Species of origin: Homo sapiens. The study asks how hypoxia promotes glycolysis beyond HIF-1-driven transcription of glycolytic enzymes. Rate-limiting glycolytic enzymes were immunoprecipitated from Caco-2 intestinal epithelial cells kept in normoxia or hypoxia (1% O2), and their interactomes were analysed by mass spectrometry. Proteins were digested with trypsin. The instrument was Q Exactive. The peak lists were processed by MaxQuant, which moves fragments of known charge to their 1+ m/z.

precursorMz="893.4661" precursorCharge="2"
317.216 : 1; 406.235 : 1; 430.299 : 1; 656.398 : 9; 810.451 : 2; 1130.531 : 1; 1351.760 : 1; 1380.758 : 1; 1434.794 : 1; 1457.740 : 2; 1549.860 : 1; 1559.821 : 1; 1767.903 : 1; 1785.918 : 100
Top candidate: GSALC[Carbamidomethyl]ALEGRDPELGLK
Certainty: 0.90
Competing matches: -
Mods: carbamidomethylation on C5 | Bond coverage: 4 of 16 | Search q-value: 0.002 | Protein: Elongation factor Tu, mitochondrial (TUFM, P49411) | Taxon: Homo sapiens | Measured neutral mass: 1784.918 Da
Peak assignments: 317.216 y3, 430.299 y4, 656.398 y6, 1457.740 y13, 1130.531 b11, 1785.918 precursor